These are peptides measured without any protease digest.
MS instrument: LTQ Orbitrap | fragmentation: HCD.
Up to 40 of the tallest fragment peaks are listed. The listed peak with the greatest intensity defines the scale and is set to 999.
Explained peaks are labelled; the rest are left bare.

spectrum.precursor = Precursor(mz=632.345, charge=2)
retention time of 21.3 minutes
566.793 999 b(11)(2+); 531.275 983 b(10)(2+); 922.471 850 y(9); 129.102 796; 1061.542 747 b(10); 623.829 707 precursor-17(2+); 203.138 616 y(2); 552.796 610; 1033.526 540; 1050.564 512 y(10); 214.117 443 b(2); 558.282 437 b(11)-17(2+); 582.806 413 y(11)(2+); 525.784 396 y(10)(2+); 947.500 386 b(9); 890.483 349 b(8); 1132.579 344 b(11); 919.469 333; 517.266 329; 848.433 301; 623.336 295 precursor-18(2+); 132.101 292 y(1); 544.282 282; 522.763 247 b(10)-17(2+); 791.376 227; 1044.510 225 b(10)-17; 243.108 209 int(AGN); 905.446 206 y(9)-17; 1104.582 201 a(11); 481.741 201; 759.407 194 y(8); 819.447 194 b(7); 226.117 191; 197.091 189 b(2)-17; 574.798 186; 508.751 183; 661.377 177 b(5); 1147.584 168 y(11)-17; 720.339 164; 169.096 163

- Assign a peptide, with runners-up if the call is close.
    VNKYRGTAGNAL 0.99

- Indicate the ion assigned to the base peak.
  m/z 566.793 is due to b(11)(2+), that is, the first 11 residues (VNKYRGTAGNA), charge 2+.